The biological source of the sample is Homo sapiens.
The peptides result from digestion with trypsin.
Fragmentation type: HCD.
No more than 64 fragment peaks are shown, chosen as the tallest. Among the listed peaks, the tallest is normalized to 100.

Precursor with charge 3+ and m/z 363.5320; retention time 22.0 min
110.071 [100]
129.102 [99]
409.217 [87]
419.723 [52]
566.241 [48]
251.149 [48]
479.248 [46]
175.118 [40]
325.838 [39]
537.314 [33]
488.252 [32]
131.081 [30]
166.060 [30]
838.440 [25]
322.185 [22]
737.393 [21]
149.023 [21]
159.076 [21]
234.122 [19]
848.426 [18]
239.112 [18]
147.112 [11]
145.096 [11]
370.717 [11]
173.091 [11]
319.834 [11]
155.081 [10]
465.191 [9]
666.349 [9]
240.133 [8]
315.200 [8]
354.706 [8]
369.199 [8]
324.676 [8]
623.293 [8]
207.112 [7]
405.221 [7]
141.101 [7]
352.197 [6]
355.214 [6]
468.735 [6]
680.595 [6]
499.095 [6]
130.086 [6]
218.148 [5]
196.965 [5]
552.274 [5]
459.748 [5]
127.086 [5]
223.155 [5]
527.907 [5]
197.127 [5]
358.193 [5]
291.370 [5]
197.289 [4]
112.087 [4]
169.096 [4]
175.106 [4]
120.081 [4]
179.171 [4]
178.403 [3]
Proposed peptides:
* IHTAEKSFR (near certain)
Error: -3.0 ppm; Bond coverage: 8 of 8; Stretches of unproven order: none
Peaks accounted for: Imm-H (110.071), Imm-R-NH3 (112.087), Imm-F (120.081), internal TA-CO (145.096), internal TA-H2O (155.081), internal TA (173.091), y1 (175.118), a2 (223.155), internal HT (239.112), b2 (251.149), y2 (322.185), y5-H2O 2+ (324.676), y8 3+ (325.838), b3 (352.197), y6 2+ (369.199), b4-H2O (405.221), y3 (409.217), y7 2+ (419.723), y8-H2O 2+ (479.248), y8 2+ (488.252), y4 (537.314), b5 (552.274), y5 (666.349), y6 (737.393), y7 (838.440)